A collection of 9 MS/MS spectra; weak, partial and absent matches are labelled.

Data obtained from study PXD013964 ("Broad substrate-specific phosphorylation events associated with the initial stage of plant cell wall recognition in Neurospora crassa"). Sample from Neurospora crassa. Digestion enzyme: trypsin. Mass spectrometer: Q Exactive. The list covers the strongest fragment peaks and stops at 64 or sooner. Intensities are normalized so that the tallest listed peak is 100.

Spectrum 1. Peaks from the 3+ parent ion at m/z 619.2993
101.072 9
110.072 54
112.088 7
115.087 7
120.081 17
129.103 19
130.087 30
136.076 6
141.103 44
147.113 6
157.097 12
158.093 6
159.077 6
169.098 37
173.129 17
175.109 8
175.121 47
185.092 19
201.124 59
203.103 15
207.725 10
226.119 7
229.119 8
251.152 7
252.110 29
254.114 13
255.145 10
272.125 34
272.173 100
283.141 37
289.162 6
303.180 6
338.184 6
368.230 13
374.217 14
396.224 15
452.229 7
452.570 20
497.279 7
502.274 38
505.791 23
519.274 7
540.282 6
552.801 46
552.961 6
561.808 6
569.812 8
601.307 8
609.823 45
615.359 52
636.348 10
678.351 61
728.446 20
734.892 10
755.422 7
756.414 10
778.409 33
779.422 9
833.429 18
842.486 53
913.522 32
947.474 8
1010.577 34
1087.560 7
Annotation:
175.121  y1 +R
272.173  y2 +P
203.103  b2 +TT
540.282  b5 +SIH
158.093  y1-NH3
255.145  y2-NH3
636.348  y6-H3PO4
552.801  y10-H3PO4++
609.823  y11-H3PO4++
678.351  y12-H3PO4++
734.892  y13-H3PO4++
778.409  y14-H3PO4++
185.092  b2-H2O
272.125  b3-H2O
601.307  b11-H2O++
175.109  a2
338.184  internal SIH
101.072  imm. Q
110.072  imm. H
112.088  imm. R-NH3
Sequences that fit: {"TTSIHNPQSRPTPS(ph)PR": 0.80, "TTSIHNPQSRPT(ph)PSPR": 0.15, "TTSIHNPQS(ph)RPTPSPR": 0.05}

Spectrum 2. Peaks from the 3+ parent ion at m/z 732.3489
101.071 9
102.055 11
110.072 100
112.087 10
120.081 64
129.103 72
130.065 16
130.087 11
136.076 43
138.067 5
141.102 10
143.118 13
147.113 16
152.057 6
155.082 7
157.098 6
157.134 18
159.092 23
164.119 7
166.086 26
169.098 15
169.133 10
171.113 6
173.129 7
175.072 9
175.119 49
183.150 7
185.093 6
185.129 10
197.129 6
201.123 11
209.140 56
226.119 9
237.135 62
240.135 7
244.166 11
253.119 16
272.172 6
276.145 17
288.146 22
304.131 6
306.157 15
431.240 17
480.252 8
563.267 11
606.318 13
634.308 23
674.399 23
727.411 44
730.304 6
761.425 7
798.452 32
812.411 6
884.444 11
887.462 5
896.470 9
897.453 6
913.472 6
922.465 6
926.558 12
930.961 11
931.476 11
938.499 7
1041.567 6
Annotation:
175.119  y1 +R
727.411  y7
798.452  y8 +A
926.558  y9 +K
812.411  y17++
896.470  y19++ +PA
237.135  b2 +HV
730.304  b7
887.462  y19-H2O++
930.961  y20-H3PO4++
306.157  b3-H3PO4
209.140  a2
226.119  internal PAG
240.135  internal APA
110.072  imm. H
112.087  imm. R-NH3
Sequences that fit: {"HVS(ph)PAGTGNGSSHKAPAAVVDR": 0.85}

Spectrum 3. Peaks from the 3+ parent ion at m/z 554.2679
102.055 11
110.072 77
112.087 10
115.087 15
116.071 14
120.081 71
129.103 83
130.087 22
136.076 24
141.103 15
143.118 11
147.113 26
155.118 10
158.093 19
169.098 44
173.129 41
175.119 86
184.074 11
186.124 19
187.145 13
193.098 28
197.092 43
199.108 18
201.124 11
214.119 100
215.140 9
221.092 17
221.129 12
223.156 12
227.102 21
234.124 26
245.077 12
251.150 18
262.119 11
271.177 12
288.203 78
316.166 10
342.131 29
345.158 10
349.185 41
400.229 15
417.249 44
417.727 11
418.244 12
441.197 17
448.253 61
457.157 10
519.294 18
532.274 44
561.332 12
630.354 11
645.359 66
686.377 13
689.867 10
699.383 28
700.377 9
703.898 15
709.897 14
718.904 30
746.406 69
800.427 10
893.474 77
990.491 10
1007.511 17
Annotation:
175.119  y1 +R
349.185  y3 +SS
448.253  y4 +V
561.332  y5 +I
129.103  b2++ +KK
519.294  b4 +FD
158.093  y1-NH3
630.354  y6-H3PO4
342.131  internal DPE
102.055  imm. E
112.087  imm. R-NH3
120.081  imm. F
Sequences that fit: {"KKFDPETSS(ph)IVSSR": 0.55, "KKFDPETS(ph)SIVSSR": 0.25, "KKFDPET(ph)SSIVSSR": 0.15}

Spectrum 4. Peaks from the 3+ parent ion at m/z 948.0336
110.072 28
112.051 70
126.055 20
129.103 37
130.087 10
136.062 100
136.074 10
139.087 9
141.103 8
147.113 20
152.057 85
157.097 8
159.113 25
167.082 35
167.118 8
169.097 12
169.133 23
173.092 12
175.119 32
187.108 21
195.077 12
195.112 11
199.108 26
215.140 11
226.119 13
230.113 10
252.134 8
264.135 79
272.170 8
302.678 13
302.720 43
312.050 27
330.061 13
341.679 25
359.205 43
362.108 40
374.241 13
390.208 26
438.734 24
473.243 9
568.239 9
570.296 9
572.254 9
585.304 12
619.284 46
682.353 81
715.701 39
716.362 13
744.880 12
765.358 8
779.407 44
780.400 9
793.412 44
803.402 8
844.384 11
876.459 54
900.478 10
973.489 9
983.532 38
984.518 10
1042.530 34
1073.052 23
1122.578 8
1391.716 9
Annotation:
175.119  y1 +R
359.205  y3 +PS
585.304  y5 +PE
682.353  y6 +P
341.679  y6++
779.407  y7 +P
390.208  y7++
876.459  y8 +P
438.734  y8++
619.284  y11++ +PPS(ph)
187.108  b2 +SV
568.239  b5 +EHD
473.243  y9-H3PO4++
1042.530  y10-H3PO4
570.296  y11-H3PO4++
169.097  b2-H2O
159.113  a2
110.072  imm. H
136.074  imm. Y
Sequences that fit: {"SVEHDYY(ph)DDGQSEPPS(ph)PPPPEPSR": 0.30, "SVEHDYYDDGQS(ph)EPPS(ph)PPPPEPSR": 0.30, "SVEHDY(ph)YDDGQSEPPS(ph)PPPPEPSR": 0.30}

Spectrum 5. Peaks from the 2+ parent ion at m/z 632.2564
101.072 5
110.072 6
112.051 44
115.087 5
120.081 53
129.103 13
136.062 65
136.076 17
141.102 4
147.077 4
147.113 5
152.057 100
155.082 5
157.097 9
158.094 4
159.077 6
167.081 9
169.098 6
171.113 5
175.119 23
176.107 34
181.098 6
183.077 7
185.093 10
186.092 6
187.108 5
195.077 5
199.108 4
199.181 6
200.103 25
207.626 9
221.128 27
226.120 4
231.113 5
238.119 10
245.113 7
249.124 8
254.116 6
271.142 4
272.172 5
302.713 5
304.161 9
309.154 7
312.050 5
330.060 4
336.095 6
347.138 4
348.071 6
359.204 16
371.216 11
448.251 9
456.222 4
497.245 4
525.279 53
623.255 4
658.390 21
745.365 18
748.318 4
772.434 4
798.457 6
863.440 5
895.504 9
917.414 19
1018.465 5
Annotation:
175.119  y1 +R
359.204  y3 +PS
623.255  y5 +PS(ph)
249.124  b2 +FT
158.094  y1-NH3
525.279  y5-H3PO4
745.365  y7-H3PO4
917.414  y9-H3PO4
1018.465  y10-H3PO4
231.113  b2-H2O
221.128  a2
120.081  imm. F
136.076  imm. Y
Sequences that fit: {"FTGDGYPS(ph)PSR": 0.98}

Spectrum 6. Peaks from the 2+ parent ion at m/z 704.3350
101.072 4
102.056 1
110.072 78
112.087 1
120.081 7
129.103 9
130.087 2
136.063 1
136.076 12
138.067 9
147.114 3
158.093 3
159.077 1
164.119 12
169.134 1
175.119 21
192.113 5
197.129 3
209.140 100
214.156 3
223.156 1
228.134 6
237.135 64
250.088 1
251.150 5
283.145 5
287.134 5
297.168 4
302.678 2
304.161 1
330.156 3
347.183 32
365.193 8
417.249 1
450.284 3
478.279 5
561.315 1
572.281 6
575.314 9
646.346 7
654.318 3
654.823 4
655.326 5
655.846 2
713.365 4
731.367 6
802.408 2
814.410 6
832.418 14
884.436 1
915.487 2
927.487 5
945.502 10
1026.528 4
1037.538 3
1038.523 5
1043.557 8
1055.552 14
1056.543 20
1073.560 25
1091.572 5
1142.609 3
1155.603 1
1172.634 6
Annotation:
175.119  y1 +R
304.161  y2 +E
417.249  y3 +L
575.314  y5 +GT
237.135  b2 +HV
365.193  b3 +Q
478.279  b4 +I
158.093  y1-NH3
287.134  y2-NH3
731.367  y7-H3PO4
832.418  y8-H3PO4
945.502  y9-H3PO4
1073.560  y10-H3PO4
1172.634  y11-H3PO4
347.183  b3-H2O
561.315  b5-H2O
209.140  a2
450.284  a4
159.077  internal GT
228.134  internal VQ
101.072  imm. Q
102.056  imm. E
110.072  imm. H
112.087  imm. R-NH3
Sequences that fit: {"HVQITS(ph)SGTLER": 0.50, "HVQITSS(ph)GTLER": 0.35, "HVQIT(ph)SSGTLER": 0.10}

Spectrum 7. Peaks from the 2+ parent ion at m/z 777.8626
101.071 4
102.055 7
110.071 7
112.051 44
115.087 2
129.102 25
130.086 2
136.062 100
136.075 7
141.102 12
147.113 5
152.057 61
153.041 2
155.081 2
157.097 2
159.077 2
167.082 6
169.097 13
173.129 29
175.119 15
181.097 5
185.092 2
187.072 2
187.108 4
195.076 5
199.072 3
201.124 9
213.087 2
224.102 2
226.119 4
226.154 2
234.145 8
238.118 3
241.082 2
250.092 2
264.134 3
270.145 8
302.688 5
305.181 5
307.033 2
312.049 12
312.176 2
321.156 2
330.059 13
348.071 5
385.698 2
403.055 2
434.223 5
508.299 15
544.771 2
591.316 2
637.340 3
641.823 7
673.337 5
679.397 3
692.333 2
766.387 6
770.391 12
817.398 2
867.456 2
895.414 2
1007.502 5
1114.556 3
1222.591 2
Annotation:
147.113  y1 +K
234.145  y2 +S
305.181  y3 +A
591.316  y6 +NTA
157.097  b2 +GV
130.086  y1-NH3
129.102  a2
226.154  a3
Sequences that fit: {"GVPAT(ph)SSGNLNTAASK": 0.40, "GVPATS(ph)SGNLNTAASK": 0.30, "GVPATSS(ph)GNLNTAASK": 0.15}

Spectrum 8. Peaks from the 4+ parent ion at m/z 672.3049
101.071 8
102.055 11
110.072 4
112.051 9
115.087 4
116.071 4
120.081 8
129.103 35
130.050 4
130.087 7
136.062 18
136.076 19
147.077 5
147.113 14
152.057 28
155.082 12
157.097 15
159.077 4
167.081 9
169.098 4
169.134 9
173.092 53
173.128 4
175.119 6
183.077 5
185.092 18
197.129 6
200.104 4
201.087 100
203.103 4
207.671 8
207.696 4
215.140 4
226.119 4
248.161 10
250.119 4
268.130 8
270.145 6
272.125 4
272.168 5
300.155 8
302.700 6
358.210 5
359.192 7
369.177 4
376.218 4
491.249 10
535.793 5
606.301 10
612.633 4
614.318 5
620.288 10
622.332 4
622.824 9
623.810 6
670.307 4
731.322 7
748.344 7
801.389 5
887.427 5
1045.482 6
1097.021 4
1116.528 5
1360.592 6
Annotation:
147.113  y1 +K
248.161  y2 +T
376.218  y3 +Q
491.249  y4 +D
620.288  y5 +E
748.344  y6 +Q
201.087  b2 +AE
300.155  b3 +V
129.103  y1-H2O
130.087  y1-NH3
116.071  y2-NH3++
358.210  y3-H2O
359.192  y3-NH3
731.322  y6-NH3
1045.482  y9-H3PO4
1116.528  y10-H3PO4
1360.592  y12-H3PO4
801.389  y14-H3PO4++
887.427  y16-H3PO4++
183.077  b2-H2O
173.092  a2
157.097  internal PS-CO
167.081  internal PS-H2O
169.134  internal VP-CO
185.092  internal PS
197.129  internal VP
203.103  internal TT
215.140  internal TL
101.071  imm. Q
102.055  imm. E
Sequences that fit: {"AEVPSTTEATLKDEALS(ph)DQEDQTK": 0.99}

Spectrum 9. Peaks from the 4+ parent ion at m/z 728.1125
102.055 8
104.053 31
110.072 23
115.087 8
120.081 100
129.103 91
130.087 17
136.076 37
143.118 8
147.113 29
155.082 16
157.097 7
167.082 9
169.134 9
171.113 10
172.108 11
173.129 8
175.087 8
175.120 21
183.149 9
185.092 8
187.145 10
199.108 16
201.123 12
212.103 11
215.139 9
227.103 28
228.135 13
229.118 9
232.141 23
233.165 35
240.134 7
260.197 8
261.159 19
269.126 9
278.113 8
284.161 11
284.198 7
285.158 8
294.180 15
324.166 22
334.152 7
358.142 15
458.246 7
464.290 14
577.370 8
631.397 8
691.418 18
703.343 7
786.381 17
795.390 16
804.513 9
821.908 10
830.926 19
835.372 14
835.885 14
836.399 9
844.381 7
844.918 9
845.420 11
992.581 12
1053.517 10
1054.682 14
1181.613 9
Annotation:
147.113  y1 +K
294.180  y2 +F
464.290  y4 +GL
577.370  y5 +L
691.418  y6 +N
804.513  y7 +L
992.581  y9 +ST
844.381  b16++
129.103  y1-H2O
130.087  y1-NH3
703.343  b14-H3PO4++
795.390  b16-H3PO4++
835.372  b16-H2O++
844.918  b17-H3PO4++
284.161  internal PSV
284.198  internal LGL
285.158  internal NLG
104.053  imm. M
120.081  imm. F
845.420  b17-H3PO4++ isotope
Sequences that fit: {"DDGPVRPS(ph)SRGPTTPSVMSTLNLGLFK": 0.30, "DDGPVRPSS(ph)RGPTTPSVMSTLNLGLFK": 0.30, "DDGPVRPSSRGPTT(ph)PSVMSTLNLGLFK": 0.20, "DDGPVRPSSRGPT(ph)TPSVMSTLNLGLFK": 0.05}